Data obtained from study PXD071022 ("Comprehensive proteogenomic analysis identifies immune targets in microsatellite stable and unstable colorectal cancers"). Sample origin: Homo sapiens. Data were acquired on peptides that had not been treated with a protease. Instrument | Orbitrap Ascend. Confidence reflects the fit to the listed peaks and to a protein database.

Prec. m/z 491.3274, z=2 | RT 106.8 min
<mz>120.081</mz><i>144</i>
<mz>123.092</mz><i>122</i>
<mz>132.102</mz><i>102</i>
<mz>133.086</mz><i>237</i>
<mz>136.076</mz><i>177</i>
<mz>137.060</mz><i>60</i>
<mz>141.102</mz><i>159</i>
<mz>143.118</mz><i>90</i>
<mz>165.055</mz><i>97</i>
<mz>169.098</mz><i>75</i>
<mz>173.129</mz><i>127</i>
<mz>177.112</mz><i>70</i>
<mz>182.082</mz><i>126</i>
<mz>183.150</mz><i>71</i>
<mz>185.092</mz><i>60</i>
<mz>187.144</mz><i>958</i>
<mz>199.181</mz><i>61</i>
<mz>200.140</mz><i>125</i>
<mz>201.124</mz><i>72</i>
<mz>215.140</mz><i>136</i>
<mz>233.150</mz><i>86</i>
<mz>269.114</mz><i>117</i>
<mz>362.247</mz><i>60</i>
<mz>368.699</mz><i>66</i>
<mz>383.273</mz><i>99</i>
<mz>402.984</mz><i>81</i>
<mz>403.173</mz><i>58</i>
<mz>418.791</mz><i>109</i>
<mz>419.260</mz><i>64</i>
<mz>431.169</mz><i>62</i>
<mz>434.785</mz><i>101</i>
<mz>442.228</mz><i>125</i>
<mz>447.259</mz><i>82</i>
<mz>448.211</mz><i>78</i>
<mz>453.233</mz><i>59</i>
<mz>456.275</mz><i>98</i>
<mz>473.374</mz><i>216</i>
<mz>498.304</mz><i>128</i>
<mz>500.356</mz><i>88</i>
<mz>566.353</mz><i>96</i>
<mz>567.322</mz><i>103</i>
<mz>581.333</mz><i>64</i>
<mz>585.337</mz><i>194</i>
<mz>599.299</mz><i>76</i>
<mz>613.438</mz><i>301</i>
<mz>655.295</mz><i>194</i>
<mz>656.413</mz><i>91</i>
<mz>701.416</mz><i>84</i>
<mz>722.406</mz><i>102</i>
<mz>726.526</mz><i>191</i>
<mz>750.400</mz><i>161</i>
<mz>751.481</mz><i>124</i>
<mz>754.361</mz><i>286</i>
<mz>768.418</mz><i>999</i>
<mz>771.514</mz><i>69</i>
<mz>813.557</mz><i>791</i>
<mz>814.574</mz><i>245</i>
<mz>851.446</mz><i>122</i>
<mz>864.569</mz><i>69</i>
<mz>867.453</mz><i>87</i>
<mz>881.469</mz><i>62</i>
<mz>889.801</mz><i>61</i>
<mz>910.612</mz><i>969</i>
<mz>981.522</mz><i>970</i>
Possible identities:
- APSLLRIIV (prob. 99%)
PTMs: none; Molecular formula: C46H84N12O11; Calculated monoisotopic mass: 980.6383 Da; Matched intensity: 24%; Bond coverage: 7 of 8; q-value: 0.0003; Source protein: Importin-8 (IPO8, O15397); Taxon: Homo sapiens; Observed mass: 980.640 Da; Order taken from the database: R6-I7
Ion assignments: 141.102: a2, 169.098: b2, 500.356: y4, 613.438: y5, 726.526: y6, 751.481: b7, 813.557: y7, 864.569: b8, 910.612: y8